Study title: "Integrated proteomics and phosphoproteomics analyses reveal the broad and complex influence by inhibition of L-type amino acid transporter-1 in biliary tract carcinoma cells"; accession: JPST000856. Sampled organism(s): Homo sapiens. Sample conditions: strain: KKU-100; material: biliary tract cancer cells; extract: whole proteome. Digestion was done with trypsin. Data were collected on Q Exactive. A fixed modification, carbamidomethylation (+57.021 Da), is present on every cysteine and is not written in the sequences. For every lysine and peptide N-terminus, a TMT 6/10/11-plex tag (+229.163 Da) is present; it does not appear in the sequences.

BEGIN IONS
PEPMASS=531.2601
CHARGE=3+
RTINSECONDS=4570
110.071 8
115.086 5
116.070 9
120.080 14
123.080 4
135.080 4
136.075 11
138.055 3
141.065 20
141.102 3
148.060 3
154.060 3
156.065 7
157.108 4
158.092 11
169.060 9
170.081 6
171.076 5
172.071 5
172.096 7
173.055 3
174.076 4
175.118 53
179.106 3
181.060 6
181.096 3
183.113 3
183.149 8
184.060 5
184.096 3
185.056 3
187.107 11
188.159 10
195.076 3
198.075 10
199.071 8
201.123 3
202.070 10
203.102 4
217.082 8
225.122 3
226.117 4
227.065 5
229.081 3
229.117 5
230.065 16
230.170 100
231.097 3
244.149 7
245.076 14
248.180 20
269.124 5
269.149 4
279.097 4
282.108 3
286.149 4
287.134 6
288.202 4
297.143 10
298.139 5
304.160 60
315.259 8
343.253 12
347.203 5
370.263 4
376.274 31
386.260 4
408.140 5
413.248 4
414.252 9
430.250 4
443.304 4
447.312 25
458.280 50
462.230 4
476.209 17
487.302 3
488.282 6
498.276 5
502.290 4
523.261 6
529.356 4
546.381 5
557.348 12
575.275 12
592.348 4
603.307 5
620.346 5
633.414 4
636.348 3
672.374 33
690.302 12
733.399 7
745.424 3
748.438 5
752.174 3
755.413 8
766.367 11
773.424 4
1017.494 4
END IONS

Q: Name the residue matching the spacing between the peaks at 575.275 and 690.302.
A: The spacing comes out at 115.027. That corresponds to aspartate (D), residue mass 115.027.

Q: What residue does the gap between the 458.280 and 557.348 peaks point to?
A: The gap amounts to 99.068; the matching residue is valine (V) at residue mass 99.068.

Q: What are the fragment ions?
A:
ion	m/z
y1	175.12
y2	304.16
y4	476.21
y5	575.28
y6	690.30
b1	343.25
b2	458.28
b3	557.35
b4	672.37
b5	773.42
b7	1017.49
y1-H2O	157.11
y1-NH3	158.09
y2-H2O	286.15
y2-NH3	287.13
b5-H2O	755.41
a1	315.26
a3	529.36
a5	745.42
tag ion	230.17

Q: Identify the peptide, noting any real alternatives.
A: IDVDTEDVGDER
Certainty: secure
Runners-up: none close